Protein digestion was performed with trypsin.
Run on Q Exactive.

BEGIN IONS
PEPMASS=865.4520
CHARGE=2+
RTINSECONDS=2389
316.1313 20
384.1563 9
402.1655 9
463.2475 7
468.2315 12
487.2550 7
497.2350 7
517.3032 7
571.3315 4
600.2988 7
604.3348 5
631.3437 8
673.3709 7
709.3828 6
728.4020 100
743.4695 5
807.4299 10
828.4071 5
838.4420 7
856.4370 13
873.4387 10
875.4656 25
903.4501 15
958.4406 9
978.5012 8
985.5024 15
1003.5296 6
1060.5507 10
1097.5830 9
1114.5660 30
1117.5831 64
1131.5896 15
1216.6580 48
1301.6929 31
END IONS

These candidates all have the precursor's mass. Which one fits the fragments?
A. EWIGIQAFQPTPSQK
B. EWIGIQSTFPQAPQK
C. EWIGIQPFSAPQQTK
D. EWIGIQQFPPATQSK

Answer: D (EWIGIQQFPPATQSK). Matched b and y ions by option: 4 for A, 4 for B, 4 for C and 8 for D.

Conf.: 99%
Peaks accounted for:
316.1313 b2
463.2475 y4
468.2315 b4-18
631.3437 y6
709.3828 b6-18
728.4020 y7
856.4370 precursor-18^2
875.4656 y8
985.5024 y9-18
1003.5296 y9
1114.5660 y10-17
1131.5896 y10
1301.6929 y12
Further peaks fit a co-eluting peptide: SAGADIVGSDDLIEQIK (2+, m/z 865.95): b5 402.1655, y4 517.3032, y6 743.4695, y10 1117.5831, y11 1216.6580